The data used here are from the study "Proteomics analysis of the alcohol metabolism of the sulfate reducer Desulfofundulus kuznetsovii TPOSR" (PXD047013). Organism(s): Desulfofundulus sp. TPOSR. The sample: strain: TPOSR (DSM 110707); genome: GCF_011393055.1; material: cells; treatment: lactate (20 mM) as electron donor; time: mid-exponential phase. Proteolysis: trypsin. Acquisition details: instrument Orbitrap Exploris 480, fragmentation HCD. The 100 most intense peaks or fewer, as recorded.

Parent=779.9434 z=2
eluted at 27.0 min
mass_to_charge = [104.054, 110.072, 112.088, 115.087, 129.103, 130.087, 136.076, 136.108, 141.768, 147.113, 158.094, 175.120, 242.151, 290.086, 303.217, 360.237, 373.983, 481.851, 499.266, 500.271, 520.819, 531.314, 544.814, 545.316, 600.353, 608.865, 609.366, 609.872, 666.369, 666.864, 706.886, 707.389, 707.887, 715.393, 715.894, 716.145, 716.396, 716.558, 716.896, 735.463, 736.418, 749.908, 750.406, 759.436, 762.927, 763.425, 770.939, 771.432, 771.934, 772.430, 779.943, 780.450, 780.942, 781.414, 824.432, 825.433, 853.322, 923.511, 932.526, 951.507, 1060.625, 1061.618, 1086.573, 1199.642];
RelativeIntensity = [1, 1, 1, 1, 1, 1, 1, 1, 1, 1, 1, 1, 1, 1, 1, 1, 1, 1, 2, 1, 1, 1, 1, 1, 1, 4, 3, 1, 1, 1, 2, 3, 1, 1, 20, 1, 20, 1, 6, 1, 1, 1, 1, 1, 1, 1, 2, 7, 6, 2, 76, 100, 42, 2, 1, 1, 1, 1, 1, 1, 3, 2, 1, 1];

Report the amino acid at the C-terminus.
The residue is lysine (K).

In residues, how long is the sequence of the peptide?
Residues: 13.

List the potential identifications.
INDRPVEVYLGRK
Reliability: 0.99
Could also be: none

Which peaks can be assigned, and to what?
mz,ion
147.113,y1
303.217,y2
360.237,y3
735.463,y6
1060.625,y9
608.865,y10^2
666.369,y11^2
499.266,b4
824.432,b7
923.511,b8
1086.573,b9
1199.642,b10
706.886,b12^2
129.103,y1-18
130.087,y1-17
600.353,y10-17^2
770.939,p-18^2
771.432,p-17^2
779.943,p^2
112.088,immonium R-17
136.076,immonium Y
500.271,b4 isotope
609.366,y10^2 isotope
609.872,y10^2 2nd isotope
707.389,b12^2 isotope
707.887,b12^2 2nd isotope
771.934,p-17^2 isotope
772.430,p-17^2 2nd isotope
780.450,p^2 isotope
825.433,b7 isotope

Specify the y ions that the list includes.
y1, y2, y3, y6, y9, y10 and y11.

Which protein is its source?
Small ribosomal subunit protein uS9 (rpsI, A0A1M6GB14, Desulfofundulus thermosubterraneus), residues 30 to 42.